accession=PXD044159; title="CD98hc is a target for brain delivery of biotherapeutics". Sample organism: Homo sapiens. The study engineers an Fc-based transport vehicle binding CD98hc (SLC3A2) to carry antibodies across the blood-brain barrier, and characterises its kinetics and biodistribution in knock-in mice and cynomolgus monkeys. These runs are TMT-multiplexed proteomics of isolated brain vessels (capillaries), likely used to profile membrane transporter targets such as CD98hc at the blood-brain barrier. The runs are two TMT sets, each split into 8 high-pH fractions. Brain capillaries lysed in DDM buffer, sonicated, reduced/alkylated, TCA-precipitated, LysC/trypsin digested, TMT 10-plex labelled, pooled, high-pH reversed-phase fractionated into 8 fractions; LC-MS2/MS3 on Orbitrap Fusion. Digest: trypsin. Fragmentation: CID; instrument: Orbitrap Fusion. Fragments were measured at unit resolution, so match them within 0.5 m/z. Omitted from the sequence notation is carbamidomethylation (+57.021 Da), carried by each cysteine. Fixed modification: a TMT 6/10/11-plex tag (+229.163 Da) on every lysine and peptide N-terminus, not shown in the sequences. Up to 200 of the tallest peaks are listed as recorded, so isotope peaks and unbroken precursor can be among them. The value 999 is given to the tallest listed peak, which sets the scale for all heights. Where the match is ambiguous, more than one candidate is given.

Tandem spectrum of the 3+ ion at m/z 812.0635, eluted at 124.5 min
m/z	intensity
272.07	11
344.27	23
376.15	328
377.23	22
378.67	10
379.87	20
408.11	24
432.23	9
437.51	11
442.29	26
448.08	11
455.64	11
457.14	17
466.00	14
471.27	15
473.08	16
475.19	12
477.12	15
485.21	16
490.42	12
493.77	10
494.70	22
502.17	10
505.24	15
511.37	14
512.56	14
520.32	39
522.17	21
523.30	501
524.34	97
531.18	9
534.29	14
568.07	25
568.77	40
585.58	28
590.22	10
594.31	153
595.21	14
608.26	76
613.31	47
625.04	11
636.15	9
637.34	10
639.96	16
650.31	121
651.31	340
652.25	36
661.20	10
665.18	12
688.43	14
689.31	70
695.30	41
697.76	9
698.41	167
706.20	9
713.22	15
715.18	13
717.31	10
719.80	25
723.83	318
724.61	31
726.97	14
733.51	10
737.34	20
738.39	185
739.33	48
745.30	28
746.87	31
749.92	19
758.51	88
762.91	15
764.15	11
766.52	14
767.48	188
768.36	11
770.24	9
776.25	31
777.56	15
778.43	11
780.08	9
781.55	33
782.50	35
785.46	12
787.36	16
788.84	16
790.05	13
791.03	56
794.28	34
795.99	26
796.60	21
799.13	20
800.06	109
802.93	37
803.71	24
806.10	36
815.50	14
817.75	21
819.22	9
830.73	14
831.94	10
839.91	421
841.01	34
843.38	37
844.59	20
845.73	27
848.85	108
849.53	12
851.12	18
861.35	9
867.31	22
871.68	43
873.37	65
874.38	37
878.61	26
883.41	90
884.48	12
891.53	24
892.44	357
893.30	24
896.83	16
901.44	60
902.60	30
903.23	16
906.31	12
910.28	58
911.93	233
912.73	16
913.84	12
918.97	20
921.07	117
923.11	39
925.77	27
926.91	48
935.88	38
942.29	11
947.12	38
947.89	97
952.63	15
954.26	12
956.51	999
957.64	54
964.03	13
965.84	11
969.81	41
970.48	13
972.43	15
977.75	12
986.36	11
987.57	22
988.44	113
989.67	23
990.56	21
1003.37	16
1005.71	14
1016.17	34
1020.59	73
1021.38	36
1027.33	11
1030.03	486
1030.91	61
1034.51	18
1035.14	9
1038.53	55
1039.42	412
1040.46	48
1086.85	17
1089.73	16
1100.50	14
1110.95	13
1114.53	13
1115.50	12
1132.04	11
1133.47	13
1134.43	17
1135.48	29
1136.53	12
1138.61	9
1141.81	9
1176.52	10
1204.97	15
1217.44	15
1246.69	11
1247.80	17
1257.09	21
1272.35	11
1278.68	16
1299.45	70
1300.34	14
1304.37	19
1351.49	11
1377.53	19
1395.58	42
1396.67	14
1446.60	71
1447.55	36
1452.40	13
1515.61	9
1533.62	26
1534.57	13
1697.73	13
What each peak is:
* 376.15 = y1 +K
* 523.30 = y2 +F
* 594.31 = y3 +A
* 651.31 = y4 +G
* 738.39 = y5 +S
* 901.44 = y6 +Y
* 988.44 = y7 +S
* 494.70 = y7²⁺
* 1135.48 = y8 +F
* 1395.58 = y10 +PY
* 698.41 = y10²⁺
* 987.57 = y15²⁺
* 608.26 = b3 +CAF
* 695.30 = b4 +S
* 910.28 = b6 +SQ
* 1039.42 = b7 +E
* 1299.45 = b9 +PY
* 1446.60 = b10 +F
* 723.83 = b10²⁺
* 1533.62 = b11 +S
* 767.48 = b11²⁺
* 848.85 = b12²⁺ +Y
* 892.44 = b13²⁺ +S
* 921.07 = b14²⁺ +G
* 956.51 = b15²⁺ +A
* 1030.03 = b16²⁺ +F
* 758.51 = b11-H2O²⁺
* 839.91 = b12-H2O²⁺
* 911.93 = b14-H2O²⁺
* 650.31 = b9²⁺ or y9²⁺
* 883.41 = y6-H2O or b13-H2O²⁺
* 947.89 = b15-H2O²⁺ or b15-NH3²⁺
* 377.23 = y1 isotope
* 524.34 = y2 isotope
* 595.21 = y3 isotope
* 652.25 = y4 isotope
* 739.33 = y5 isotope
* 902.60 = y6 isotope
* 1040.46 = b7 isotope
* 1300.34 = b9 isotope
* 1396.67 = y10 isotope
* 1447.55 = b10 isotope
* 1534.57 = b11 isotope
Call: CAFSSQEPYFSYSGAFK
ID confidence: secure, 99%
Next best: none found
Calculated monoisotopic mass: 2433.1717 Da
Error: -1.2 ppm
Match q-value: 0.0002
From protein: Lactotransferrin (LTF, P02788)
Position in protein: 200-216
Order not shown by the fragments: C1-A2, S5-Q6, P8-Y9